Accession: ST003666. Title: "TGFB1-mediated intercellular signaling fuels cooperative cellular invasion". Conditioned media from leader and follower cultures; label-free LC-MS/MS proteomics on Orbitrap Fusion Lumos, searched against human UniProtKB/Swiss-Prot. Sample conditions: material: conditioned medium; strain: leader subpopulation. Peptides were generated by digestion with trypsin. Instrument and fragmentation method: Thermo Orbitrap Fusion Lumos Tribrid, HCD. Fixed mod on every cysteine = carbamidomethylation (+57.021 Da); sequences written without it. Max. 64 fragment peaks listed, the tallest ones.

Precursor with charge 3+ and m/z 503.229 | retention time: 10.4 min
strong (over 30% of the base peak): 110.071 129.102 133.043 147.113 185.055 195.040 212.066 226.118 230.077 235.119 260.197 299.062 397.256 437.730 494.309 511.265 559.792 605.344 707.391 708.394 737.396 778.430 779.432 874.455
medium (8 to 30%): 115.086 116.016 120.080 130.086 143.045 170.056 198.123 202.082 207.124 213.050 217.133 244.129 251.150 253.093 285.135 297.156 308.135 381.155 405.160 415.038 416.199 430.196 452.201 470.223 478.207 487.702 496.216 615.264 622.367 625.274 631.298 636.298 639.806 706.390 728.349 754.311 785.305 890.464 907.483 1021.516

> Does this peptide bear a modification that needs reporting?
Nope.

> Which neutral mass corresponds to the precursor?
Computed: 1506.665 Da. Method: (m/z − 1.00728) × 3.

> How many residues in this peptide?
Peptide length = 12 residues.

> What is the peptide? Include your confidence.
{"DNCPFHDQPHLK": "confident"}

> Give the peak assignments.
| m/z | ion |
|---|---|
| 147.113 | y1 +K |
| 260.197 | y2 +L |
| 397.256 | y3 +H |
| 494.309 | y4 +P |
| 622.367 | y5 +Q |
| 737.396 | y6 +D |
| 874.455 | y7 +H |
| 437.730 | y7^2 |
| 1021.516 | y8 +F |
| 511.265 | y8^2 |
| 559.792 | y9^2 +P |
| 639.806 | y10^2 +C |
| 230.077 | b2 +DN |
| 129.102 | y1-18 |
| 130.086 | y1-17 |
| 605.344 | y5-17 |
| 631.298 | y10-17^2 |
| 212.066 | b2-18 |
| 213.050 | b2-17 |
| 202.082 | a2 |
| 198.123 | int. QP-28 |
| 207.124 | int. PH-28 |
| 226.118 | int. QP |
| 235.119 | int. PH |
| 251.150 | int. HL |
| 253.093 | int. HD |
| 285.135 | int. FH |
| 381.155 | int. HDQ |
| 405.160 | int. CPF |
| 478.207 | int. HDQP |
| 625.274 | int. PFHDQ |
| 110.071 | imm. H |
| 120.080 | imm. F |
| 133.043 | imm. C(cam) |

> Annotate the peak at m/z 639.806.
m/z 639.806 is y10^2: the last 10 residues (CPFHDQPHLK), charge 2+.

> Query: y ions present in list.
y1, y2, y3, y4, y5, y6, y7, y8, y9 and y10.